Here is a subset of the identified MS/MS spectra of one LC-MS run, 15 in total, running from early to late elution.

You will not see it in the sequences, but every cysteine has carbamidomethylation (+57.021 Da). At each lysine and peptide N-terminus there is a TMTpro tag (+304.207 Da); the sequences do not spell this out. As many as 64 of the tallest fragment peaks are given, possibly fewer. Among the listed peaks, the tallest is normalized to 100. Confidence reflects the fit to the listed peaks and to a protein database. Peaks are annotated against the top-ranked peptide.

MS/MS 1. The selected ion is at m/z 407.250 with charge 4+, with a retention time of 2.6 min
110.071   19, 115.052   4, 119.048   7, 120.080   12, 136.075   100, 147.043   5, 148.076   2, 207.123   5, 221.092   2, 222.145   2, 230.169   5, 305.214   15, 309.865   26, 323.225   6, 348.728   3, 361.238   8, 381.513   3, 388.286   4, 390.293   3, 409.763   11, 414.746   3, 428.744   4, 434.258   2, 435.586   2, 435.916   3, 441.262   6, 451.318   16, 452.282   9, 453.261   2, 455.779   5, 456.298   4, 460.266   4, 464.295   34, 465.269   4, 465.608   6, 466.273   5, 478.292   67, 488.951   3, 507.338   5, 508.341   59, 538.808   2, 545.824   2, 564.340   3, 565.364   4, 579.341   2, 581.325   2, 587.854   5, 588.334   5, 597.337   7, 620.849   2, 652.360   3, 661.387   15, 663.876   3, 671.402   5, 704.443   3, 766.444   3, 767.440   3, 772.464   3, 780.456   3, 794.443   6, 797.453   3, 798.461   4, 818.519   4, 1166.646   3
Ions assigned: Imm-H = 110.071 | Imm-F = 120.080 | Imm-Y = 136.075 | int. YG = 221.092 | intact tag = 305.214 | b3^2+ = 361.238 | b4^2+ = 409.763 | y1 = 451.318 | b1 = 452.282 | y5^2+ = 453.261 | b5^2+ = 478.292 | y2 = 508.341 | b2 = 565.364 | y7^2+ = 587.854 | b7^2+ = 588.334 | y3 = 671.402 | b3-17 = 704.443 | b4 = 818.519
Peptide call: FLRPHYGK
Assignment confidence: 0.99
Backbone bonds with an ion: 7 of 7 | Neutral mass: 1624.971 Da

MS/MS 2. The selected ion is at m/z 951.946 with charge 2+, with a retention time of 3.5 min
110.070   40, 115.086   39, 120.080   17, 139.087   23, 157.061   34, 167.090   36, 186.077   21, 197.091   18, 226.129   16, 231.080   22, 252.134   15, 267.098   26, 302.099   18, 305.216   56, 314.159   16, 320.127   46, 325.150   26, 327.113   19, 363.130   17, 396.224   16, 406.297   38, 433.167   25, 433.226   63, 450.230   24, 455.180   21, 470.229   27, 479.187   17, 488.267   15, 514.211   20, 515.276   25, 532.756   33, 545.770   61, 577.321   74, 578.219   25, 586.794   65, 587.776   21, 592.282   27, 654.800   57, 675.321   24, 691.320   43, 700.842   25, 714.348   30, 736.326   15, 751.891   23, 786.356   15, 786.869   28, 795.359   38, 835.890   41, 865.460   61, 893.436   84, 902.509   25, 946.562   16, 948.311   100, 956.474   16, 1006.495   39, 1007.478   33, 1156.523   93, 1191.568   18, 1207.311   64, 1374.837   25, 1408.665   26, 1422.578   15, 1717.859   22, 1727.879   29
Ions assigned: intact tag = 305.216 | b4 = 577.321 | y8 = 795.359 | b7 = 893.436 | b8 = 1007.478 | b10-64 = 1191.568
Peptide call: GSGACGVNTM[+15.9949]ASSAVVD
Assignment confidence: 0.90
Backbone bonds with an ion: 4 of 16 | Neutral mass: 1901.877 Da

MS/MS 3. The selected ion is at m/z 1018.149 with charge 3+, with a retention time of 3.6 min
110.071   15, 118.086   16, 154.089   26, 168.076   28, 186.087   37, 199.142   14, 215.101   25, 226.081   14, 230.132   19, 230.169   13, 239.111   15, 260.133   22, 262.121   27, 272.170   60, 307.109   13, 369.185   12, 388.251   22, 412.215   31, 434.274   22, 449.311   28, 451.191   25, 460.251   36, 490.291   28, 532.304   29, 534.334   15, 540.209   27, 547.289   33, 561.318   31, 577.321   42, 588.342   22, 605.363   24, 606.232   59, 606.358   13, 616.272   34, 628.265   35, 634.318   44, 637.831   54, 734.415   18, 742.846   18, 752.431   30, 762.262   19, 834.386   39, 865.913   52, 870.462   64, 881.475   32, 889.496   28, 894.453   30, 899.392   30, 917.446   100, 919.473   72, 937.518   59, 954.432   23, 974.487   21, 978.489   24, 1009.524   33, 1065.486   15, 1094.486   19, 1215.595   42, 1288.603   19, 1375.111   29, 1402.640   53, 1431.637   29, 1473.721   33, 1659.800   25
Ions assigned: y2 = 272.170 | y4 = 460.251 | y5 = 547.289 | b3-17 = 588.342 | b3 = 605.363 | b4-18 = 734.415 | b4 = 752.431 | y8 = 917.446 | b6 = 1009.524 | y12 = 1288.603
Peptide call: TQAFQEQEQGQGQGQGEPCISSTPR
Assignment confidence: 0.90
Backbone bonds with an ion: 8 of 24 | Neutral mass: 3051.425 Da

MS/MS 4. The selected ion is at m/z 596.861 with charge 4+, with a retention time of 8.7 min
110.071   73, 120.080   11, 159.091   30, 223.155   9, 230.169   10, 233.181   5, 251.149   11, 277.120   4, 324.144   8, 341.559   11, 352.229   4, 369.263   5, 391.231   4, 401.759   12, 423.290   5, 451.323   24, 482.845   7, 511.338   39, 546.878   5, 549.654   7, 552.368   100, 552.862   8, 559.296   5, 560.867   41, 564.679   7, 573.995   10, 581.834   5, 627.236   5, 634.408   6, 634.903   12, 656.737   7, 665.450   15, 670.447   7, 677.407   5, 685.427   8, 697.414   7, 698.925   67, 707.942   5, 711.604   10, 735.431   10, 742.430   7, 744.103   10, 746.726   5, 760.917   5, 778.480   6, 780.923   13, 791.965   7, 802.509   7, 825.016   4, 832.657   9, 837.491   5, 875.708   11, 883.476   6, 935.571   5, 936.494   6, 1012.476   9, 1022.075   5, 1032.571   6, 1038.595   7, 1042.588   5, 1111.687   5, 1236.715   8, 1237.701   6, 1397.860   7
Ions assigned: Imm-H = 110.071 | Imm-F = 120.080 | Imm-W = 159.091 | int. HI-28 = 223.155 | int. HI = 251.149 | int. FE = 277.120 | int. WH = 324.144 | b1^2+ = 369.263 | y4^2+ = 401.759 | y1 = 451.323 | b4^2+ = 511.338 | y2 = 552.368 | b5^2+ = 560.867 | b9^3+ = 573.995 | b6^2+ = 634.408 | y3 = 665.450 | b7^2+ = 698.925 | b8^2+ = 791.965 | y4 = 802.509
Peptide call: KVNAVFEWHITK
Assignment confidence: 0.99
Backbone bonds with an ion: 9 of 11 | Neutral mass: 2383.415 Da

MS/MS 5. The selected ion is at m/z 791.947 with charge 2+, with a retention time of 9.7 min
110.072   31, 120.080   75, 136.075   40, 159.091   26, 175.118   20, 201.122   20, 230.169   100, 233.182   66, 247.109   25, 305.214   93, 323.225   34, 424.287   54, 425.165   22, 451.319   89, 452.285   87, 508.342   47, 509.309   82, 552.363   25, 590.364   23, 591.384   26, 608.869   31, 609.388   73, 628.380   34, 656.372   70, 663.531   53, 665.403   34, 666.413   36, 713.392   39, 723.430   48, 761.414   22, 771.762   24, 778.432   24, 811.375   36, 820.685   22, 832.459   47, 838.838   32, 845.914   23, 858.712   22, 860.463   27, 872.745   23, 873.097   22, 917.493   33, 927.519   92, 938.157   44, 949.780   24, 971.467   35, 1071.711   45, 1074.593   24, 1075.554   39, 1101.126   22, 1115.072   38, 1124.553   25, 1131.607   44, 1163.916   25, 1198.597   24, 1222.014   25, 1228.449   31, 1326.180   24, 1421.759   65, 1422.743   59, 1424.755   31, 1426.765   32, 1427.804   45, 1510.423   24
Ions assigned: Imm-F = 120.080 | intact tag = 305.214 | a1 = 424.287 | y1 = 451.319 | b1 = 452.285 | y2 = 508.342 | b2 = 509.309 | y3-18 = 591.384 | y3 = 609.388 | a3 = 628.380 | b3 = 656.372 | y4 = 666.413 | b4 = 713.392 | y5 = 723.430 | b5 = 860.463 | b6 = 917.493 | y7 = 927.519 | y8 = 1074.593 | b8 = 1075.554 | y9 = 1131.607
Peptide call: FGFGFGGTGK
Assignment confidence: 0.99
Backbone bonds with an ion: 9 of 9 | Neutral mass: 1581.879 Da

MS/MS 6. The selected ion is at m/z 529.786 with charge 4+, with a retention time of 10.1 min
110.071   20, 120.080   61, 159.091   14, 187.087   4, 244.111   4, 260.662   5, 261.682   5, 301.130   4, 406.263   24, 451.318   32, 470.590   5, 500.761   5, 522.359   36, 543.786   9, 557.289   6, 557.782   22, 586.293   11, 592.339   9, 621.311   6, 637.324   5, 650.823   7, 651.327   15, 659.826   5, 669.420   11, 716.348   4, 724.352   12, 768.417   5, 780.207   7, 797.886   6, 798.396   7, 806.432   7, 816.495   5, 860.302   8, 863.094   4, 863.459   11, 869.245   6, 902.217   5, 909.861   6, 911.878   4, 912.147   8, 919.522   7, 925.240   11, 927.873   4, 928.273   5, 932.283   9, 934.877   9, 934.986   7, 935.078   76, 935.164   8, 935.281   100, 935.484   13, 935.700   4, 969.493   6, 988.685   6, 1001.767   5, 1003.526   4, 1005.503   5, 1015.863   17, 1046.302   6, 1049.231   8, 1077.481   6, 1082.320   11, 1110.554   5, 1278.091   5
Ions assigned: Imm-H = 110.071 | Imm-F = 120.080 | Imm-W = 159.091 | y2^2+ = 261.682 | b1 = 406.263 | y1 = 451.318 | b6^2+ = 500.761 | y2 = 522.359 | b7^2+ = 557.782 | b2 = 592.339 | b8^2+ = 650.823 | y3 = 669.420 | b9^2+ = 724.352 | b10^2+ = 797.886 | y4 = 816.495 | b5 = 863.459
Peptide call: TWPSSHNWFFAK
Assignment confidence: 0.99
Backbone bonds with an ion: 9 of 11 | Neutral mass: 2115.115 Da

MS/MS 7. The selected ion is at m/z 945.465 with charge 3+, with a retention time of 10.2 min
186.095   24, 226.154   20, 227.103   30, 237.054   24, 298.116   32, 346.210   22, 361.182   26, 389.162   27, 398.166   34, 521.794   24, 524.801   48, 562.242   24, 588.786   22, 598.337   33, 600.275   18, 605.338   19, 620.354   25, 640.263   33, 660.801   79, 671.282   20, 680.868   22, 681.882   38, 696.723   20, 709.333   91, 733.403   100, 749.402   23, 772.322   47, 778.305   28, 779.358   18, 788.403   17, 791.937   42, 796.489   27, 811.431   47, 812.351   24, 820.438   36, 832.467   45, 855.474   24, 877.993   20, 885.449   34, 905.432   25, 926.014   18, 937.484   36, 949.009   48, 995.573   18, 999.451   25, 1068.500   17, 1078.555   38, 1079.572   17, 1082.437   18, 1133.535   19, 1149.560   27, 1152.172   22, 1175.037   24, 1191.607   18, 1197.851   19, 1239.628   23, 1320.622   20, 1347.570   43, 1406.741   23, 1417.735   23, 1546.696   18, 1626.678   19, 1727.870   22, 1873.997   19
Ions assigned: b3 = 620.354 | y11^2+ = 660.801 | y12^2+ = 709.333 | b4 = 749.402 | b7 = 1078.555 | y11 = 1320.622 | b10 = 1417.735 | y13 = 1546.696
Peptide call: SDIETLDIPEPPPNSGYECQLR
Assignment confidence: 0.90
Backbone bonds with an ion: 6 of 21 | Neutral mass: 2833.373 Da

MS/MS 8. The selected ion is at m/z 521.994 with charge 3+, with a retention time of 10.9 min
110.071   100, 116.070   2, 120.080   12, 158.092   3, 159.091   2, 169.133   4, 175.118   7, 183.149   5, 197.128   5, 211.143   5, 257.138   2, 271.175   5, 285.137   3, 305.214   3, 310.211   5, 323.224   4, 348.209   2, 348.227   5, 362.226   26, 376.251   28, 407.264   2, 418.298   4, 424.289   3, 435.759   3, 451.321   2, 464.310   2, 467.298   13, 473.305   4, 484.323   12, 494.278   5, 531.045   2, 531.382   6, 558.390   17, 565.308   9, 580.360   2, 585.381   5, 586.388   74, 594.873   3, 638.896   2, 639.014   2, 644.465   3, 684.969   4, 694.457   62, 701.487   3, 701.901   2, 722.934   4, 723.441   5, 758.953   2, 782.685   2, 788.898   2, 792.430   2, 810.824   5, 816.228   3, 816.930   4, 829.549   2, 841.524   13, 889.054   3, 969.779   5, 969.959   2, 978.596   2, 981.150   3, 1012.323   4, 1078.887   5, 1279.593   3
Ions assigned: Imm-H = 110.071 | Imm-F = 120.080 | y1-17 = 158.092 | int. PV-28 = 169.133 | y1 = 175.118 | int. PL-28 = 183.149 | int. PV = 197.128 | int. PL = 211.143 | y2-17 = 271.175 | intact tag = 305.214 | int. IPV = 310.211 | b4^2+ = 362.226 | b1 = 376.251 | int. PIPV = 407.264 | b5^2+ = 435.759 | y4-17 = 467.298 | b2 = 473.305 | y4 = 484.323 | a3 = 558.390 | b8-18^2+ = 580.360 | b3 = 586.388 | y10^2+ = 594.873 | b9^2+ = 638.896 | y6 = 694.457 | b4 = 723.441 | y7 = 841.524 | y8 = 978.596
Peptide call: APLHFPIPVIR
Assignment confidence: 0.99
Backbone bonds with an ion: 8 of 10 | Neutral mass: 1562.960 Da

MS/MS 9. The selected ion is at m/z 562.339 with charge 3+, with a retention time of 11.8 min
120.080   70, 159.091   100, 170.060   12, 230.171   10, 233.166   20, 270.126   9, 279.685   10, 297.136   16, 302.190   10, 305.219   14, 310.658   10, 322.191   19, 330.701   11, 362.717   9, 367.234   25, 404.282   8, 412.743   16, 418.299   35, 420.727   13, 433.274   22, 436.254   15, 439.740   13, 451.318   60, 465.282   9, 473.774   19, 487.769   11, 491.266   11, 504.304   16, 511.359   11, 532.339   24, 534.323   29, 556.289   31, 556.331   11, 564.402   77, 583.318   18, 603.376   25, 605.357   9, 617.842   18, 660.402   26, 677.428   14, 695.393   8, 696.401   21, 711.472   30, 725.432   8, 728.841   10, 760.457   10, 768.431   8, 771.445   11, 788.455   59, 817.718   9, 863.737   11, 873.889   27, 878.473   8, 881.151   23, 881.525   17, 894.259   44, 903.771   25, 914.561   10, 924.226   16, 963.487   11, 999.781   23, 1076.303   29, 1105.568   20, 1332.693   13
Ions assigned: Imm-F = 120.080 | Imm-W = 159.091 | b1 = 418.299 | y1 = 451.318 | b2 = 532.339 | precursor-18^3+ = 556.331 | y2 = 564.402 | b3 = 603.376 | b4 = 660.402 | y3 = 711.472 | a5 = 760.457 | b5 = 788.455
Peptide call: LNAGQWFLK
Assignment confidence: 0.99
Backbone bonds with an ion: 8 of 8 | Neutral mass: 1683.995 Da

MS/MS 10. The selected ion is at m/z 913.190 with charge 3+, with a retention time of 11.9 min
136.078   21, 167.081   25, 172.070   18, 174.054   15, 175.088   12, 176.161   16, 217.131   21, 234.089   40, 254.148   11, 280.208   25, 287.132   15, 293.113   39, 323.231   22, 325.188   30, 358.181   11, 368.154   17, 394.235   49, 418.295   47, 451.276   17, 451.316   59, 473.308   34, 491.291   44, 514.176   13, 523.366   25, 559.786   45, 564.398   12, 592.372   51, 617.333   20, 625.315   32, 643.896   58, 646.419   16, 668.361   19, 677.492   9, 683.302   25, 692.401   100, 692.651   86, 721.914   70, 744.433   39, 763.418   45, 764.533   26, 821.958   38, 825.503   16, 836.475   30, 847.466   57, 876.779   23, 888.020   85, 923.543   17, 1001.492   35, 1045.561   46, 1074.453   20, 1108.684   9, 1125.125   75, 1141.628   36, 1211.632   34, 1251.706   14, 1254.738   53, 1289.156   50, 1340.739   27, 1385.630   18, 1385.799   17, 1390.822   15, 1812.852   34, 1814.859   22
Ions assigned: y1 = 451.316 | y2 = 564.398 | b5^2+ = 592.372 | y10-17^2+ = 668.361 | y3 = 677.492 | y4 = 764.533 | b10^2+ = 836.475 | y9 = 1251.706 | b7 = 1385.799
Peptide call: KLAFDMATNAACASLLK
Assignment confidence: 0.90
Backbone bonds with an ion: 8 of 16 | Neutral mass: 2736.548 Da

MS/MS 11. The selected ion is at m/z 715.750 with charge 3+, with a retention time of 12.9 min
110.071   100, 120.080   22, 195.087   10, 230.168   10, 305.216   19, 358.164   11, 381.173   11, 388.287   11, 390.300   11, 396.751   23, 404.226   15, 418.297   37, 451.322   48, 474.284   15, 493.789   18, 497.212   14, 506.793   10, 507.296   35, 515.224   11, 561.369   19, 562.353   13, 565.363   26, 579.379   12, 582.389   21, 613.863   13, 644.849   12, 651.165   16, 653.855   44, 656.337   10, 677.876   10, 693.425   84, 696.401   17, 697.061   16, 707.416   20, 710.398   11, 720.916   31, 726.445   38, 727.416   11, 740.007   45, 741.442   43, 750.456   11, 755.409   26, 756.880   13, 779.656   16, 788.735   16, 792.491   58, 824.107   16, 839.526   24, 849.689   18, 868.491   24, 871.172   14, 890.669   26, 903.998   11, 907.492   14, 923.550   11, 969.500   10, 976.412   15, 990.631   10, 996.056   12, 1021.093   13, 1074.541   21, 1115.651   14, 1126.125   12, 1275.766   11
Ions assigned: Imm-H = 110.071 | Imm-F = 120.080 | intact tag = 305.216 | a1 = 390.300 | b1 = 418.297 | y1 = 451.322 | b6-18^2+ = 506.793 | b6-17^2+ = 507.296 | int. HTFE = 515.224 | y2-18 = 561.369 | y2-17 = 562.353 | b2 = 565.363 | y2 = 579.379 | b8-18^2+ = 644.849 | b8^2+ = 653.855 | b3 = 693.425 | b9^2+ = 710.398 | y3 = 726.445 | b4 = 792.491 | y4 = 839.526 | y6 = 1115.651
Peptide call: LFQVHTFEIFQK
Assignment confidence: 0.99
Backbone bonds with an ion: 9 of 11 | Neutral mass: 2144.228 Da

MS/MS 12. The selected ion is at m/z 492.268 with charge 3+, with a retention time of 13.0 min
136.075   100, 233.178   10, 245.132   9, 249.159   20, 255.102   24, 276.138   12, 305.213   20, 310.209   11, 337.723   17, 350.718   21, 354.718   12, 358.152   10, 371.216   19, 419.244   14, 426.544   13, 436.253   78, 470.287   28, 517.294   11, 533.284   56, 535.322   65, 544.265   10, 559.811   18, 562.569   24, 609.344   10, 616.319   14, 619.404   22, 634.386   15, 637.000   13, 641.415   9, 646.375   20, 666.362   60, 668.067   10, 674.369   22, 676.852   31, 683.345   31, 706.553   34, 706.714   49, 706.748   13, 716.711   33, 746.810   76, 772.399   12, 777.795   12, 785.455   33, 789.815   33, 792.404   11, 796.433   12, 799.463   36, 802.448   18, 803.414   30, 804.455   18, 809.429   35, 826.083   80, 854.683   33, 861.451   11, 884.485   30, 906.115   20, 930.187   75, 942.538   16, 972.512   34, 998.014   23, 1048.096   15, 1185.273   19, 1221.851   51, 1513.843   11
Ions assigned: Imm-Y = 136.075 | intact tag = 305.213 | y3 = 419.244 | b1 = 436.253 | y4 = 533.284 | b2 = 535.322 | y5 = 646.375 | b3 = 666.362 | y6-17 = 792.404 | y6 = 809.429
Peptide call: MVMYLNMLR
Assignment confidence: 0.99
Backbone bonds with an ion: 6 of 8 | Neutral mass: 1473.782 Da

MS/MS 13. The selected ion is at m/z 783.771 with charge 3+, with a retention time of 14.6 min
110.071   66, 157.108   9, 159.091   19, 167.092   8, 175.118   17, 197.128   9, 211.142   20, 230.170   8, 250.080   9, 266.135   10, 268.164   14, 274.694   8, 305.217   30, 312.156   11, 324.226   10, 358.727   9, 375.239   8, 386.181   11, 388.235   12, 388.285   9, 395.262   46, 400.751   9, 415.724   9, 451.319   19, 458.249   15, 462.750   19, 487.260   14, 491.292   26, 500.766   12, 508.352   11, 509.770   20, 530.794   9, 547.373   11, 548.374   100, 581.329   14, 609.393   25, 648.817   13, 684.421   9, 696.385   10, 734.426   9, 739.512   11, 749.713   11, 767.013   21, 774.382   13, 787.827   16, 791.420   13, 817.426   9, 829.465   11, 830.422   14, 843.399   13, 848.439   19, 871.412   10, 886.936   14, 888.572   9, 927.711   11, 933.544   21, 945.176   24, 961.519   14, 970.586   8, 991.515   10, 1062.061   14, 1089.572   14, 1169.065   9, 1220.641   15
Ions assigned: Imm-H = 110.071 | Imm-W = 159.091 | y2^2+ = 274.694 | int. FTH = 386.181 | y1 = 451.319 | b1 = 491.292 | y2 = 548.374 | y7^2+ = 581.329 | b3-17 = 774.382 | b3 = 791.420 | b4-18 = 830.422 | b4 = 848.439 | y5 = 933.544 | b5 = 961.519 | b7 = 1089.572
Peptide call: WWNGIGAVLDFTHPK
Assignment confidence: 0.99
Backbone bonds with an ion: 9 of 14 | Neutral mass: 2348.291 Da

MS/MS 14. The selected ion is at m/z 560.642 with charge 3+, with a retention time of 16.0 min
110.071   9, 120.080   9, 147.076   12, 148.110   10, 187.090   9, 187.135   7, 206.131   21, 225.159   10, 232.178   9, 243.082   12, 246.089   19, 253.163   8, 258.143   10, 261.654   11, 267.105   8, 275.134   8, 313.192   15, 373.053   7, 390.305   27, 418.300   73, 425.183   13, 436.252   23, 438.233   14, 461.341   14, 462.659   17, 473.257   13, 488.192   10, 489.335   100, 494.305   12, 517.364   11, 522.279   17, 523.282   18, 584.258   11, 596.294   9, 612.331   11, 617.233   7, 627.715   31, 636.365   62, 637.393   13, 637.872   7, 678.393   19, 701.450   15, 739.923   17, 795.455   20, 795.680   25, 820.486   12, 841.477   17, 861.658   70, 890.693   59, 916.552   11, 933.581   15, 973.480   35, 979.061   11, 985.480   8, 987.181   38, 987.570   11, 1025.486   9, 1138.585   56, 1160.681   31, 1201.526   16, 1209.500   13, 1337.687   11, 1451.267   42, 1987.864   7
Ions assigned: y1 = 147.076 | y2 = 275.134 | b1 = 436.252 | b2 = 523.282 | y5-17 = 617.233 | b3 = 636.365 | b5 = 820.486 | b6 = 933.581 | b8 = 1160.681
Peptide call: MSILAIINNMQQ
Assignment confidence: 0.90
Backbone bonds with an ion: 8 of 11 | Neutral mass: 1678.904 Da

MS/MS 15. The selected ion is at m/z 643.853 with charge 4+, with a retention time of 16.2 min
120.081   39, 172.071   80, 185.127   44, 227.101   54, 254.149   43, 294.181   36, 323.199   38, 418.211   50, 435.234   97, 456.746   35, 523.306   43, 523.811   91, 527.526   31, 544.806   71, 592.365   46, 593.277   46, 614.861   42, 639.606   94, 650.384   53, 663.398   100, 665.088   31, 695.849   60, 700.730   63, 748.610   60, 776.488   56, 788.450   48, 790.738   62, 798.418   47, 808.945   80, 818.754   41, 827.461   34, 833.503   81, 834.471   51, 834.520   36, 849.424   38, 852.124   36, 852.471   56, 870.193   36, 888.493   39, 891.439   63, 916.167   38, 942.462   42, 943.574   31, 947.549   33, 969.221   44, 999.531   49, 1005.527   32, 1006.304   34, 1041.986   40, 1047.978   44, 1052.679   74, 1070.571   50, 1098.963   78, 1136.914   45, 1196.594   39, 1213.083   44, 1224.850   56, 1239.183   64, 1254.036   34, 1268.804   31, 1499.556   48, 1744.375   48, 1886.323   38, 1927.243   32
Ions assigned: y3-17 = 418.211 | y3 = 435.234 | b3 = 592.365 | precursor-17^4+ = 639.606 | b4 = 663.398 | b5 = 776.488 | y6 = 798.418 | b6 = 833.503 | y8 = 942.462 | b7 = 947.549
Peptide call: SLSALGNVISALAEGSTYVPYR
Assignment confidence: 0.90
Backbone bonds with an ion: 8 of 21 | Neutral mass: 2571.383 Da

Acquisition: organism=Homo sapiens. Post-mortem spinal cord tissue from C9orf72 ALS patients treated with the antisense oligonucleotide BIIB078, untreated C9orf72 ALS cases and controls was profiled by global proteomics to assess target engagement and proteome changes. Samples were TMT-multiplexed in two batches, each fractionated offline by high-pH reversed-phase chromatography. Experimental condition: run type: fraction series; material: spinal cord tissue; extract: high-pH reversed-phase peptide fraction; fraction: 43. Protein digestion was performed with trypsin. How were the spectra acquired? On Orbitrap Astral, using HCD.